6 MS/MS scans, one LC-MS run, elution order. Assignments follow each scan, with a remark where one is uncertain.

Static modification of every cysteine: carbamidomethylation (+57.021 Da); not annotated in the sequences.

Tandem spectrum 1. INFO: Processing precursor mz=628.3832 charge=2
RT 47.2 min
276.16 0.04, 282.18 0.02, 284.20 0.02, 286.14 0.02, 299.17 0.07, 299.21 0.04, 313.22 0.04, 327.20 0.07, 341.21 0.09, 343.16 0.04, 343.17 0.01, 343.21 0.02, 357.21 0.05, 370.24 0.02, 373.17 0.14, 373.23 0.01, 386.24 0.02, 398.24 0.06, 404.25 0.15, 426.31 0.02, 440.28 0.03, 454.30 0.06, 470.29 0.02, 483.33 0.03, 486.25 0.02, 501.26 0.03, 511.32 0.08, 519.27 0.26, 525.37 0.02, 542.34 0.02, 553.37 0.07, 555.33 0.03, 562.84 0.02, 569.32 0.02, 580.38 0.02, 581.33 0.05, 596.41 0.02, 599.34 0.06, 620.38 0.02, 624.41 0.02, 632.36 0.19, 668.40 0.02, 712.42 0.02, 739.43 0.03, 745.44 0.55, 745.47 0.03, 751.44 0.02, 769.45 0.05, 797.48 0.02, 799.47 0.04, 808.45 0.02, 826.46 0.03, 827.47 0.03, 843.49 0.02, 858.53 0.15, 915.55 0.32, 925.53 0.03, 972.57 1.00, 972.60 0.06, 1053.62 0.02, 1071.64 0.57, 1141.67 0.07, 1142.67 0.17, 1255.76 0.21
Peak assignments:
m/z 276.16: y2 +EK
m/z 404.25: y3 +K
m/z 519.27: y4 +D
m/z 632.36: y5 +I
m/z 745.44: y6 +L
m/z 373.23: y6^2
m/z 858.53: y7 +I
m/z 915.55: y8 +G
m/z 972.57: y9 +G
m/z 1071.64: y10 +V
m/z 1142.67: y11 +A
m/z 284.20: b3 +LAV
m/z 341.21: b4 +G
m/z 398.24: b5 +G
m/z 511.32: b6 +I
m/z 624.41: b7 +L
m/z 555.33: b11^2
m/z 386.24: y3-18
m/z 501.26: y4-18
m/z 1053.62: y10-18
m/z 562.84: y11-18^2
m/z 313.22: a4
m/z 370.24: a5
m/z 483.33: a6
m/z 596.41: a7
m/z 1255.76: precursor
m/z 327.20: internal VGGI
m/z 357.21: internal IDK
m/z 373.17: internal DKE
m/z 470.29: internal LIDK
m/z 486.25: internal IDKE
Best candidate: LAVGGILIDKEK (prob. 99%)
Modified residues: none
Elemental formula: C57H102N14O17

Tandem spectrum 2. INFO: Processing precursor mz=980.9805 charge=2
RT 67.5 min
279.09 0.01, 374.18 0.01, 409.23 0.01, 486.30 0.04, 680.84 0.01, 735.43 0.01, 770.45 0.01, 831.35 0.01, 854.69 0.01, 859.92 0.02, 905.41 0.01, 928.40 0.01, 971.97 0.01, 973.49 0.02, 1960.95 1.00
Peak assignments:
m/z 486.30: y4
m/z 680.84: y11^2
m/z 374.18: b3 +MLE
m/z 971.97: precursor-18^2
m/z 1960.95: precursor
Best candidate: MLEVQESSWHTFPITR (prob. 60%); alternatively other (prob. 40%)

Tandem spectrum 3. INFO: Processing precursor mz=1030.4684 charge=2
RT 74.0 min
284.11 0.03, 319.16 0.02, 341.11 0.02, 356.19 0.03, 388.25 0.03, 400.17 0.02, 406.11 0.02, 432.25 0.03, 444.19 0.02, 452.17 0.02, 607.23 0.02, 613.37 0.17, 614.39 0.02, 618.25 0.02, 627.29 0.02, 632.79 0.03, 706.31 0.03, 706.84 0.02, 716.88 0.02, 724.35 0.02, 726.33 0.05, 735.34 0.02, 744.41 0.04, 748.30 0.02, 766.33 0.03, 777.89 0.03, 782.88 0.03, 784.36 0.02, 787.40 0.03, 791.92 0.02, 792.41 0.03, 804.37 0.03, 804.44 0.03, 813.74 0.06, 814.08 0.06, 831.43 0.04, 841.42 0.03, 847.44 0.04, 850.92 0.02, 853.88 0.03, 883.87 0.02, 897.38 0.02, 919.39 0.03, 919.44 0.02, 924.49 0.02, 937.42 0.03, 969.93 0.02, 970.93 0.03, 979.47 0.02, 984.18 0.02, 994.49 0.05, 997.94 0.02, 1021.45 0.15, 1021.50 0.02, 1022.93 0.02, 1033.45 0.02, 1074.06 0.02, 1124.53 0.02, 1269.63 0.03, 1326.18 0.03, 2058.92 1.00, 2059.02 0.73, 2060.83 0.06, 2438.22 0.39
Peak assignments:
m/z 388.25: y3 +QIK
m/z 613.37: y6 +PGA
m/z 744.41: y7 +M
m/z 831.43: y8 +S
m/z 994.49: y9 +Y
m/z 937.42: b8
m/z 919.39: b8-18
m/z 1021.45: precursor-18^2
Best candidate: DSVFQCTVEYSMPGAQIK (prob. 90%)
Modified residues: only the fixed ones
Elemental formula: C89H138N22O30S2

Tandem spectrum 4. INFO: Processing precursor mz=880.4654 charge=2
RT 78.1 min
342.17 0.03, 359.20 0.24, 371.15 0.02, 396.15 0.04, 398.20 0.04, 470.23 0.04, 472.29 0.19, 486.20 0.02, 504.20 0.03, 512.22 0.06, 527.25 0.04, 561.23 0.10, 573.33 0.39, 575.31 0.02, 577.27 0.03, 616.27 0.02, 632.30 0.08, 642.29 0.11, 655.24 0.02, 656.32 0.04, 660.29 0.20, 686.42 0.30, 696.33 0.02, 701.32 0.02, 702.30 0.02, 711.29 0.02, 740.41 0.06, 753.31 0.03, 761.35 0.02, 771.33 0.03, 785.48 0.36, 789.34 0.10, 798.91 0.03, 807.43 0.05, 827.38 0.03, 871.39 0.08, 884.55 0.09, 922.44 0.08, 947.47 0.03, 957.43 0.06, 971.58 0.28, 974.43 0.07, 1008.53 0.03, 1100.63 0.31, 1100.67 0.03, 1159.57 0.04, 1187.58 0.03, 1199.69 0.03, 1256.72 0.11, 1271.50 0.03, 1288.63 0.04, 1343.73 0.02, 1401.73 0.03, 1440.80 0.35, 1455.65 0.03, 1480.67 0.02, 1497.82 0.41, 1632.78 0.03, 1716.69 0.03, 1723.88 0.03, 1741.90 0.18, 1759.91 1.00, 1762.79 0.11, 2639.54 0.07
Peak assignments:
m/z 359.20: y3 +PSR
m/z 472.29: y4 +L
m/z 573.33: y5 +T
m/z 686.42: y6 +L
m/z 785.48: y7 +V
m/z 884.55: y8 +V
m/z 971.58: y9 +S
m/z 1100.63: y10 +E
m/z 1199.69: y11 +V
m/z 1256.72: y12 +G
m/z 1343.73: y13 +S
m/z 1440.80: y14 +P
m/z 1497.82: y15 +G
m/z 504.20: b5
m/z 561.23: b6 +G
m/z 660.29: b7 +V
m/z 789.34: b8 +E
m/z 1187.58: b12
m/z 1288.63: b13 +T
m/z 1401.73: b14 +L
m/z 342.17: y3-17
m/z 740.41: y15-18^2
m/z 486.20: b5-18
m/z 642.29: b7-18
m/z 771.33: b8-18
m/z 957.43: b10-18
m/z 632.30: a7
m/z 761.35: a8
m/z 1759.91: precursor
Best candidate: FDGPSGVESVVLTLPSR (prob. 99%)
Modified residues: none
Elemental formula: C78H126N20O26

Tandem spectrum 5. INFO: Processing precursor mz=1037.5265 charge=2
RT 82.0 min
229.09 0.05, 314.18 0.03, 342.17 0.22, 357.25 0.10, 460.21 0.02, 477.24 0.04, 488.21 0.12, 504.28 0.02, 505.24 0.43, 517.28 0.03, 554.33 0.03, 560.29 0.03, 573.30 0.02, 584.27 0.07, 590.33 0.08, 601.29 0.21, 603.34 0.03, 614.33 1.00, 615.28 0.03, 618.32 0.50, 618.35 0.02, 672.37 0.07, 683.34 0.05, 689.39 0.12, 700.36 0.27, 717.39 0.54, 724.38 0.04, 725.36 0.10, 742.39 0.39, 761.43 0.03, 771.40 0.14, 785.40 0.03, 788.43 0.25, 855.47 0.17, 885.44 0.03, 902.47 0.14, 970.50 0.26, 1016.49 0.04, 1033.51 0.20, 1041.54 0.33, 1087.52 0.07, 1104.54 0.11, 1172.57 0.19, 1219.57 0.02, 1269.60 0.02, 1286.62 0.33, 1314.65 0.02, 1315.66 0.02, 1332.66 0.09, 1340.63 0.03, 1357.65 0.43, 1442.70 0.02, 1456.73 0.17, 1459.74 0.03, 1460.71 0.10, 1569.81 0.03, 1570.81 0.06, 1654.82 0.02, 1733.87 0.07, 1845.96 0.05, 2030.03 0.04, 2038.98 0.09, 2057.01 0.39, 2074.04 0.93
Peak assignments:
m/z 357.25: y3 +PLK
m/z 517.28: y4 +C
m/z 614.33: y5 +P
m/z 742.39: y6 +Q
m/z 855.47: y7 +L
m/z 970.50: y8 +D
m/z 1041.54: y9 +A
m/z 1172.57: y10 +M
m/z 1286.62: y11 +N
m/z 1357.65: y12 +A
m/z 1456.73: y13 +V
m/z 1569.81: y14 +L
m/z 785.40: y14^2
m/z 1845.96: y16 +LY
m/z 229.09: b2 +NN
m/z 342.17: b3 +L
m/z 505.24: b4 +Y
m/z 618.32: b5 +L
m/z 717.39: b6 +V
m/z 788.43: b7 +A
m/z 902.47: b8 +N
m/z 1033.51: b9 +M
m/z 1104.54: b10 +A
m/z 1219.57: b11 +D
m/z 1332.66: b12 +L
m/z 1460.71: b13 +Q
m/z 725.36: y6-17
m/z 1269.60: y11-17
m/z 1340.63: y12-17
m/z 488.21: b4-17
m/z 601.29: b5-17
m/z 700.36: b6-17
m/z 771.40: b7-17
m/z 885.44: b8-17
m/z 1016.49: b9-17
m/z 1087.52: b10-17
m/z 1314.65: b12-18
m/z 1442.70: b13-18
m/z 314.18: a3
m/z 477.24: a4
m/z 590.33: a5
m/z 689.39: a6
m/z 2074.04: precursor
m/z 504.28: internal NLYL
m/z 1315.66: b12-18 M+1
Best candidate: NNLYLVANMADLQPCPLK (prob. 99%)
Modified residues: only the fixed ones
Elemental formula: C91H148N24O27S2

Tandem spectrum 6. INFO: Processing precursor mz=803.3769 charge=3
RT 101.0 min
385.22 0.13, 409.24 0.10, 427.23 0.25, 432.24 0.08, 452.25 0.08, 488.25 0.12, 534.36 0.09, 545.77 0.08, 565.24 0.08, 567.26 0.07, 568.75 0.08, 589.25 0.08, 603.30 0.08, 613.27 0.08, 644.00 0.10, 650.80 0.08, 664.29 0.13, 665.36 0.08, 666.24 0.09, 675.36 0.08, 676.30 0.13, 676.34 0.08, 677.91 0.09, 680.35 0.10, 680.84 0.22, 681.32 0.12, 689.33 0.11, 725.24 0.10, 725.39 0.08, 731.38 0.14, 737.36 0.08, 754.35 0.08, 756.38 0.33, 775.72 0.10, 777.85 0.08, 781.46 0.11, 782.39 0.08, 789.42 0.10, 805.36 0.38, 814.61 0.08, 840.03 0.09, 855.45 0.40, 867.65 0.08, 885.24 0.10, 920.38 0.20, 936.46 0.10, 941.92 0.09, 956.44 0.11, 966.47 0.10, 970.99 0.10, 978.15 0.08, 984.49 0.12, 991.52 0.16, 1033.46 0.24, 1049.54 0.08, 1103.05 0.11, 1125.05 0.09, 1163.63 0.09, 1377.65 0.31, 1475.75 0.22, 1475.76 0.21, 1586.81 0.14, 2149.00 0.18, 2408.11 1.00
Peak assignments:
m/z 385.22: y3 +HTK
m/z 756.38: y6 +EEL
m/z 855.45: y7 +V
m/z 984.49: y8 +E
m/z 2149.00: y18
m/z 488.25: b4
m/z 920.38: b8
m/z 1033.46: b9 +I
m/z 966.47: y8-18
m/z 2408.11: precursor
Best candidate: MKVEGDMEIYEVEVEELHTK (prob. 90%)
Modified residues: none
Elemental formula: C104H166N24O37S2

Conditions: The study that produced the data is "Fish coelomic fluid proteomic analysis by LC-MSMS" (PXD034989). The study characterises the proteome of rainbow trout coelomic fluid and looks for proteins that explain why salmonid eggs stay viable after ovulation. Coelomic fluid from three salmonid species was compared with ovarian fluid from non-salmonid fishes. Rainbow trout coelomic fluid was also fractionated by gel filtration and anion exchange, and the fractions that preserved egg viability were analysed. Protein cleavage by trypsin. Note that the instrument was timsTOF Pro.